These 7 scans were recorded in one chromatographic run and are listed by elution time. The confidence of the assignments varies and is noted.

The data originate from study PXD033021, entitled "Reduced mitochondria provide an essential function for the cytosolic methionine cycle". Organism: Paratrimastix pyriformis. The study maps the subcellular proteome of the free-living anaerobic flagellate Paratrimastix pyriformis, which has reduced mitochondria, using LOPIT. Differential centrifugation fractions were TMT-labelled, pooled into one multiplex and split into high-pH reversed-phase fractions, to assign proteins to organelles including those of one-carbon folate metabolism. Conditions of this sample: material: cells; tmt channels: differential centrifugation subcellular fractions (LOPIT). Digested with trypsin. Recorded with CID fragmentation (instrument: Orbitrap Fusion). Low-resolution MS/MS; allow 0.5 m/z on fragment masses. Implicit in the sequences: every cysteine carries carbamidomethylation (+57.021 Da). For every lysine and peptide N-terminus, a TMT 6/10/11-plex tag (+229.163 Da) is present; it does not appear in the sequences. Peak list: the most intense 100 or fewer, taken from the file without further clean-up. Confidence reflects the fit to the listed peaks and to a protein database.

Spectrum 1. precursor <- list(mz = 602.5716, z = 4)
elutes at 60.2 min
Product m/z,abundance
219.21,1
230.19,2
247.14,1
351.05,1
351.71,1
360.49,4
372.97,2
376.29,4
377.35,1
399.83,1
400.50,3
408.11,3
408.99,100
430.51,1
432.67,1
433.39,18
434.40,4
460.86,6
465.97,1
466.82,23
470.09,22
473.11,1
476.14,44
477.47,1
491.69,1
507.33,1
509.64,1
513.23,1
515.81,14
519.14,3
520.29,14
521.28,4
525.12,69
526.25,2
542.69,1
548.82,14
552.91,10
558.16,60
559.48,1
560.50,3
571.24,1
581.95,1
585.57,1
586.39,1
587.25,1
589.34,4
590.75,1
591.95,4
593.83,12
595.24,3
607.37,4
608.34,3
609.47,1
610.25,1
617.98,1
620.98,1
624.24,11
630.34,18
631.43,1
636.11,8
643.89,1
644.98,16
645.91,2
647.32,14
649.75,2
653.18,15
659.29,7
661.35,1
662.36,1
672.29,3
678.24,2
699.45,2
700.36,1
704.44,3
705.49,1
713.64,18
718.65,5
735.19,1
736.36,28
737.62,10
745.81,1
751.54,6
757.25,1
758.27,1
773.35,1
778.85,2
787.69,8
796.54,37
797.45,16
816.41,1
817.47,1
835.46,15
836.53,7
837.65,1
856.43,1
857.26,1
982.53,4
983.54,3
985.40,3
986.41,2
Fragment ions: b3^2 (408.99), b10^3 (525.12), b11^3 (558.16), b9^3 (476.14), y13^2 (796.54), y5 (736.36), b13^3 (630.34), b9^2 (713.64), y2 (433.39), b8^2 (644.98), y6 (835.46), y3 (520.29), b6^2 (552.91), b8-H2O^2 (636.11), y3+i (521.28), y1 (376.29), y7 (982.53), y2+i (434.40), y4 (607.37), y4-H2O (589.34), y8^2 (560.50), y7+i (983.54), y1+i (377.35)
Possible identities: {"KNN[Deamidated]GACPSHFVESSGK": 0.95, "KN[Deamidated]NGACPSHFVESSGK": 0.05}
The doubt is over which residue is modified.
PTMs: deamidation on N3; Precursor error: +0.1 ppm; Share of listed intensity explained: 63%; Bonds covered: 10 of 15; Order taken from the database: K1-N3, G4-C6, P7-S8

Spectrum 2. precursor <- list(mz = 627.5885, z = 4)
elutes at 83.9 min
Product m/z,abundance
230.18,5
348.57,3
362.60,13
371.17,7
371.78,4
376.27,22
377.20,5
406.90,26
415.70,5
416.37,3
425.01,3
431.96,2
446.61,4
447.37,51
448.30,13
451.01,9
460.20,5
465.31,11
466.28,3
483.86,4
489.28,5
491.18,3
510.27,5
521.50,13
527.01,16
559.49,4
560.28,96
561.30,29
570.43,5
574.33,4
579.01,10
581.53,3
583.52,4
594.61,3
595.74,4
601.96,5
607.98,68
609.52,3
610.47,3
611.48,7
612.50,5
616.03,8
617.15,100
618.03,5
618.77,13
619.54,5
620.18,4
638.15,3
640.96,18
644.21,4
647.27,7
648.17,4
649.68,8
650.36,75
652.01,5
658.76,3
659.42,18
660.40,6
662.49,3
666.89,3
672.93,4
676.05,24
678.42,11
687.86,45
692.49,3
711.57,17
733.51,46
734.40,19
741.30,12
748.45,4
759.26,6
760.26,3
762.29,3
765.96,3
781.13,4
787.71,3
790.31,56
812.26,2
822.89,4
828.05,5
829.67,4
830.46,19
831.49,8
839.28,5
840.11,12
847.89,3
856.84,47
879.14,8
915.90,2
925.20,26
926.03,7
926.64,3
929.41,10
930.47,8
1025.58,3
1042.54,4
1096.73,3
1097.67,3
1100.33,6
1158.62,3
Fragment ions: b16^3 (617.15), y3 or y14^3 (560.28), b10^2 (607.98), y13^2 (790.31), y2 (447.37), b15^2 (856.84), y12^2 (733.51), b18^3 (687.86), b16^2 (925.20), y11^2 (676.05), y1 (376.27), b6 (830.46), y4 (659.42), y13^3 (527.01), y8^2 (521.50), y2+i (448.30), b5-H2O (741.30), b7^2 (465.31), b7 (929.41), y9^2 (579.01), y11^3 (451.01), b6+i (831.49), y4+i (660.40), y1+i (377.20), b2 (460.20), b14^2 (828.05), b8 (1042.54)
Possible identities: {"ETPTTAVIDGHN[Deamidated]GMGHVIAK": 0.95}
PTMs: deamidation on N12; Precursor error: -0.3 ppm; Share of listed intensity explained: 60%; Bonds covered: 13 of 19; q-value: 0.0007; Order taken from the database: E1-T2, P3-A6, G13-M14, V17-I18

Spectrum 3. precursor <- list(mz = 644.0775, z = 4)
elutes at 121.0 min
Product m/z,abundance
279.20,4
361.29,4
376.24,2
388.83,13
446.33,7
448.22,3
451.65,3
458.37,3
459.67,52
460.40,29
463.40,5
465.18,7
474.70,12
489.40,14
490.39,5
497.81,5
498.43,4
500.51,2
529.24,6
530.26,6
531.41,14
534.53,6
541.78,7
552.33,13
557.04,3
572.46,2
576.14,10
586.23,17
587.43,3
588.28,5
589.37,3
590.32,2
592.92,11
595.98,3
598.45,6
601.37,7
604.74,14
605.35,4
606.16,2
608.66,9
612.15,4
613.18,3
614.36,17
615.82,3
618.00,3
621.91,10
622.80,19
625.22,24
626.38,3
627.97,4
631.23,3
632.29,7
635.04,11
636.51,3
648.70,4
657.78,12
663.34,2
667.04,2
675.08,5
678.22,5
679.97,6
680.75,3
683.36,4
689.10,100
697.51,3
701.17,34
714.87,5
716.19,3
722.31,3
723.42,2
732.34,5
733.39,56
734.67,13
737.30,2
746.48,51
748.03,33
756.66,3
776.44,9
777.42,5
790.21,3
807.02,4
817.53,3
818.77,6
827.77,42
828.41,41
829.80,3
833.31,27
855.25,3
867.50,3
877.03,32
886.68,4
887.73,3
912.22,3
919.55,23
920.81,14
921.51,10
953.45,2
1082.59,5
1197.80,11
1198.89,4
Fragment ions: y12^2 (689.10), b4 (733.39), y12^3 (459.67), y13^2 (746.48), y14^2 (827.77), b10-H2O^2 (748.03), b5^2 (460.40), b5 (919.55), y15^3 (614.36), b3 (586.23), y9^2 (531.41), y15^2 (920.81), y10^2 (604.74), y14^3 (552.33), y6^2 (388.83), y8^2 (474.70), b7 (1197.80), y6 (776.44), y6+i (777.42), b6 (1082.59), b7+i (1198.89), b2 (458.37)
Possible identities: {"IDQFWYDPAFLGN[Deamidated]HNPRPR": 0.90, "IDQFWYDPAFLGNHN[Deamidated]PRPR": 0.05}
The doubt is over which residue is modified.
PTMs: deamidation on N13; Precursor error: -0.2 ppm; Share of listed intensity explained: 51%; Bonds covered: 10 of 18; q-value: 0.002; Order taken from the database: I1-D2, P8-A9, G12-N13, H14-R19

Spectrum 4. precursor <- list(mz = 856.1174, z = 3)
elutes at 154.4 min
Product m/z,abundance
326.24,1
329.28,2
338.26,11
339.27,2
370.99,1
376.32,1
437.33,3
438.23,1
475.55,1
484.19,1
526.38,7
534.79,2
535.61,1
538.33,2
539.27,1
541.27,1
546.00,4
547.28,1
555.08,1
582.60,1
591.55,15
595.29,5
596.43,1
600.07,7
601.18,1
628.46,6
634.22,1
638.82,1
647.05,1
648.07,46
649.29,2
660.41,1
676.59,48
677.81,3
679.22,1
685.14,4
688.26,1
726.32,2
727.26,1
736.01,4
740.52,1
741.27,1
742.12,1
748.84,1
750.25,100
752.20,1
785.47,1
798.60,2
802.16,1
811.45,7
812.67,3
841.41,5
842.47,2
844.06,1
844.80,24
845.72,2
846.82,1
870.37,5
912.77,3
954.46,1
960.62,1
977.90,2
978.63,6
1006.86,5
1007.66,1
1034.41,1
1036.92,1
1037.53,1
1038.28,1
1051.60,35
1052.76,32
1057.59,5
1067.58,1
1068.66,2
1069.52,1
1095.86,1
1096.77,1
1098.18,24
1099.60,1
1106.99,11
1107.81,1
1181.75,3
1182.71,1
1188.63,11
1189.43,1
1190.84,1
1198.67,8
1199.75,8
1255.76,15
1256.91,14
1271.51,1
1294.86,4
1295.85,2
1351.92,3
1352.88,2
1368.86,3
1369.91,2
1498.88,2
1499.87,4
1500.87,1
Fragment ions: b12^2 (750.25), b11^2 (676.59), b10^2 (648.07), b8-NH3 (1051.60), b9^2 (591.55), y2 (338.26), b6 (811.45), a3 (526.38), y5 (595.29), b10 (1294.86), b15^2 (912.77), b11 (1351.92), y3 (437.33), b9 (1181.75), b10+i (1295.85), b12 (1498.88), y4 (538.33), b1 (329.28), b11+i (1352.88), b9+i (1182.71), y5+i (596.43), y4+i (539.27), y3+i (438.23)
Possible identities: {"VPQADAPCIIGFPIDM[Oxidation]GTVYR picked at isotope +1": 0.90}
PTMs: oxidation on M16; Share of listed intensity explained: 54%; Bonds covered: 11 of 20; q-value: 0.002; Order taken from the database: P2-A6, P7-I9, P13-D15, Y20-R21

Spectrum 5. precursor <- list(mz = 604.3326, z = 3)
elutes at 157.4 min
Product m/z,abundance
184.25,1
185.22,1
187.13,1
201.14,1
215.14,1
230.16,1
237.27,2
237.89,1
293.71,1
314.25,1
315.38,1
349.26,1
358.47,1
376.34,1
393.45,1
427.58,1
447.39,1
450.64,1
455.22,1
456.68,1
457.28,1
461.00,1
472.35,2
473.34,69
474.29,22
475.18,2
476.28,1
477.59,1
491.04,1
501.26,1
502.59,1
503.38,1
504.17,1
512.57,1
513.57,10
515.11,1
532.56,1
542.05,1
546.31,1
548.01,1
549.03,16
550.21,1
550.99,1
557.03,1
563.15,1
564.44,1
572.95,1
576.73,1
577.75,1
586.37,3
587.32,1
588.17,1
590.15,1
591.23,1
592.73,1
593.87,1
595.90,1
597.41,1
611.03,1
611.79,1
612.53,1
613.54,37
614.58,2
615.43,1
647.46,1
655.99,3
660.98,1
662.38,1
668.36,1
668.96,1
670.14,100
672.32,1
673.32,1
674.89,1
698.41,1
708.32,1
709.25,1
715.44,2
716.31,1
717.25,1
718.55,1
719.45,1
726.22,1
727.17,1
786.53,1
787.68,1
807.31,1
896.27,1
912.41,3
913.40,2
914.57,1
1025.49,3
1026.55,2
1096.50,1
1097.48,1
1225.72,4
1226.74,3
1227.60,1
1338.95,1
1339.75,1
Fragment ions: b9^2 (670.14), y2 (473.34), b8^2 (613.54), y2+i (474.29), b7^2 (549.03), b6^2 (513.57), b8 (1225.72), y3 (586.37), b5 (912.41), b8+i (1226.74), b6 (1025.49), b6+i (1026.55), b5+i (913.40), y3+i (587.32)
Possible identities: {"N[Deamidated]MSYWLAEIPK": 0.70, "anything else": 0.30}

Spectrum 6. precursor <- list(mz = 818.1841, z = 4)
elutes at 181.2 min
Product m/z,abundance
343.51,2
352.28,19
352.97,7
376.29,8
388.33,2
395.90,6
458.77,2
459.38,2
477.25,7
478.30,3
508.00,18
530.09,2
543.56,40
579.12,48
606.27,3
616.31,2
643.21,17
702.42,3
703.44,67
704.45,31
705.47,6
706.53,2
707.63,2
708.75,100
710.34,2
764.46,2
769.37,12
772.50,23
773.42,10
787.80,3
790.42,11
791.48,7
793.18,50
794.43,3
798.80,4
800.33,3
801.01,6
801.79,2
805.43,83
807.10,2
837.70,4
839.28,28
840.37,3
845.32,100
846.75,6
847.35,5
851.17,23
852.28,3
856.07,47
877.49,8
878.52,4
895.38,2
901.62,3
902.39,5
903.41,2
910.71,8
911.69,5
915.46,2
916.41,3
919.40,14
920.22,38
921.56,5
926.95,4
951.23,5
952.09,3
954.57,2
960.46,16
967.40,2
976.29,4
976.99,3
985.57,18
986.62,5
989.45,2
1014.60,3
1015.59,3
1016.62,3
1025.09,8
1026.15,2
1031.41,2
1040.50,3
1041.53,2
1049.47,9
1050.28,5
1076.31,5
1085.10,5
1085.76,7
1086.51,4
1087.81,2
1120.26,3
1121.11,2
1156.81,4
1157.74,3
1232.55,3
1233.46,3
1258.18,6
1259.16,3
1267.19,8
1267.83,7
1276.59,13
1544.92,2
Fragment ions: y4 (703.44), b10^2 (579.12), b9^2 (543.56), y4+i (704.45), y5-H2O or a6 (772.50), y4^2 (352.28), b8^2 (508.00), y14^2 (919.40), y5 (790.42), y1 (376.29), y6 (877.49), b9 (1085.76), y2 (477.25), y5+i (791.48), y6+i (878.52), b10 (1156.81), b8 (1014.60), b6 (800.33), b10+i (1157.74), y2+i (478.30), y3 (606.27), b4 (616.31), b7 (915.46), y2-H2O (459.38), b2 (388.33)
Possible identities: {"SADLLADVAAQM[Oxidation]QPFLFQEASSPETK picked at isotope +1": 0.85, "anything else": 0.15}
PTMs: oxidation on M12; Share of listed intensity explained: 30%; Bonds covered: 14 of 25; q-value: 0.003; Order taken from the database: S1-A2, D3-L4, L5-A6, Q11-M12, Q13-A20

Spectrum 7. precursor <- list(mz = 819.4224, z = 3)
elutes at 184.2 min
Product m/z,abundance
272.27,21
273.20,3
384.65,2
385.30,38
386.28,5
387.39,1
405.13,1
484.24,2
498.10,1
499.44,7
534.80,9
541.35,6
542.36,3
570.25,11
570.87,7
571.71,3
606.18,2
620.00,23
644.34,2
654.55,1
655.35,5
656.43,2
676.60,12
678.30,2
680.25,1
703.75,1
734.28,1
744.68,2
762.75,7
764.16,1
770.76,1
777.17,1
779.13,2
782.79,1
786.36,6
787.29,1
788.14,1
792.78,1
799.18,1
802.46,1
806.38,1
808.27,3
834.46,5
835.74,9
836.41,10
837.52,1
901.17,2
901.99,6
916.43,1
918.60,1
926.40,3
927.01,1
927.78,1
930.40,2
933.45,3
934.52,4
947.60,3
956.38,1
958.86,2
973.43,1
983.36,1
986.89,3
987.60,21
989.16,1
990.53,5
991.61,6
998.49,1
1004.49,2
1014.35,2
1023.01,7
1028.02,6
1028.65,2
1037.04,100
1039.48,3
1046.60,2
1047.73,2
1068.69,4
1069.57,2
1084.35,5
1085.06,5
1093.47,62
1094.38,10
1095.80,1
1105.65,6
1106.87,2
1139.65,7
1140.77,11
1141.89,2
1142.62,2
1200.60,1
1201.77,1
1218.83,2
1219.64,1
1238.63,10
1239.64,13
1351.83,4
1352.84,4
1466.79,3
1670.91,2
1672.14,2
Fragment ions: b18^2 (1093.47), y3 (385.30), b9^2 (620.00), y2 (272.27), b10^2 (676.60), b8^2 (570.25), b9 (1238.63), b13^2 (836.41), b7^2 (534.80), b8 (1139.65), y5 (541.35), y7 (786.36), y10 (1105.65), y9 (990.53), y3+i (386.28), y6 (655.35), b10 (1351.83), b7 (1068.69), b10+i (1352.84), y8 (933.45), y5+i (542.36), b11 (1466.79), b5 (926.40), y6+i (656.43), b13 (1670.91), b7+i (1069.57), y7+i (787.29)
Possible identities: {"YQQ[Deamidated]EFAAAVLDGFMNGVLPR": 0.50, "YQ[Deamidated]QEFAAAVLDGFMNGVLPR": 0.45}
The doubt is over which residue is modified.